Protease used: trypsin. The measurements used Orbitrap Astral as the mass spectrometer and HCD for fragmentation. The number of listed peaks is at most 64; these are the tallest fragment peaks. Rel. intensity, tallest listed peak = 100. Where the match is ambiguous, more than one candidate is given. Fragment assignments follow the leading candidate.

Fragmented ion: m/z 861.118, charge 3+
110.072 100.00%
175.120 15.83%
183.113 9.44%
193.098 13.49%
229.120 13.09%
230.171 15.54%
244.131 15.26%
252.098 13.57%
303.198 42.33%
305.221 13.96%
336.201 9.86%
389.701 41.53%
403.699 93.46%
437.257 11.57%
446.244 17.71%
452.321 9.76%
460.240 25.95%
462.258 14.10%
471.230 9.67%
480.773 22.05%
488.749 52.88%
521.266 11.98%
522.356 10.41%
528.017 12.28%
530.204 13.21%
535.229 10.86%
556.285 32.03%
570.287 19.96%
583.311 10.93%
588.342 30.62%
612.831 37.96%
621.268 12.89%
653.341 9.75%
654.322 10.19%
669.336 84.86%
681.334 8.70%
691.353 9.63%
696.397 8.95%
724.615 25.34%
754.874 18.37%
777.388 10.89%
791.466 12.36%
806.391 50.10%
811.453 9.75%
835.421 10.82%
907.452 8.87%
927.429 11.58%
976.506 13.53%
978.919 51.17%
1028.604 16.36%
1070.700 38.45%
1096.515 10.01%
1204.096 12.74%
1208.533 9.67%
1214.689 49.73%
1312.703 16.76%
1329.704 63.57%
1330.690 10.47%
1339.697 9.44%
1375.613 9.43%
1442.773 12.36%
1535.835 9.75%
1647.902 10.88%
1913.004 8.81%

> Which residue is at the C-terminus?
R, arginine.

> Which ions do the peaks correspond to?
H immonium (110.072); y1 (175.120); int LD (229.120); int VSG (244.131); b4++ (403.699); a1 (437.257); b5++ (460.240); int HLGY (471.230); b6++ (488.749); b7++ (570.287); y6 (588.342); b3 (669.336); b11++ (777.388); b4 (806.391); b6 (976.506); y10 (1028.604); b20++ (1204.096); y12 (1214.689); y13 (1329.704); y14 (1442.773); y18 (1913.004)

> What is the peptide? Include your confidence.
[TMTpro]-C[Carbamidomethyl]GFHLGYLDGEVELVSGVVAR
Assignment confidence: 0.99

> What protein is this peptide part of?
Synaptic vesicle membrane protein VAT-1 homolog (VAT1, Q99536), residues 324 to 344.

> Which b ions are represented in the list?
b3, b4, b5, b6, b7, b11 and b20.

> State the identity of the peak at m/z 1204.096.
The peak at m/z 1204.096 belongs to b20++, i.e. the first 20 residues (CGFHLGYLDGEVELVSGVVA), charge 2+.

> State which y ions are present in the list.
y1, y6, y10, y12, y13, y14 and y18.